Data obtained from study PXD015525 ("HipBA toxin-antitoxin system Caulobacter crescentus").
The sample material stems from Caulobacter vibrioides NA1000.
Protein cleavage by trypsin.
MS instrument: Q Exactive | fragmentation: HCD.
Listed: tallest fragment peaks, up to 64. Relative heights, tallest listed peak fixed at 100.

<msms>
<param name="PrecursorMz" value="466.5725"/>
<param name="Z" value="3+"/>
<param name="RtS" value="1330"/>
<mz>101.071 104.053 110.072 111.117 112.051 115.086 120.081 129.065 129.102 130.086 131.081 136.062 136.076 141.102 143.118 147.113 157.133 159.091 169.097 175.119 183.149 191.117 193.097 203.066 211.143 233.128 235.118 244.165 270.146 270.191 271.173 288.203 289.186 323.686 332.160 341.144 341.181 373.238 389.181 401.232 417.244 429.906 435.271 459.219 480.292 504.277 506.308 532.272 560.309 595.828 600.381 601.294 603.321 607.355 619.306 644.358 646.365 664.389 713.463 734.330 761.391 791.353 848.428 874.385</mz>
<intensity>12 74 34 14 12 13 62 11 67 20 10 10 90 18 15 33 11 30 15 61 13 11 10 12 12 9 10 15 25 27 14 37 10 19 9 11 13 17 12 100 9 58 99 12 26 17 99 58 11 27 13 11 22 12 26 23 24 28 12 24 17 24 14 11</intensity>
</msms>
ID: RIMMSDGTAFIR [99%]
PTMs: none | Calculated monoisotopic mass: 1396.6955 Da | Precursor mass error: +0.1 ppm | Intensity explained: 51% | Backbone bonds with an ion: 10 of 11 | Protein match: Glutaminyl-peptide cyclotransferase (CCNA_02733, A0A0H3CAK7) | Organism: Caulobacter vibrioides | Measured neutral mass: 1396.696 Da
Fragment ions: 175.119 -> y1 +R; 288.203 -> y2 +I; 435.271 -> y3 +F; 506.308 -> y4 +A; 607.355 -> y5 +T; 270.191 -> b2 +RI; 401.232 -> b3 +M; 532.272 -> b4 +M; 619.306 -> b5 +S; 734.330 -> b6 +D; 791.353 -> b7 +G; 271.173 -> y2-NH3; 646.365 -> y6-H2O; 323.686 -> y6-H2O²⁺; 761.391 -> y7-H2O; 848.428 -> y8-H2O; 601.294 -> b5-H2O; 874.385 -> b8-H2O; 373.238 -> a3; 504.277 -> a4; 203.066 -> int SD; 104.053 -> imm. M; 120.081 -> imm. F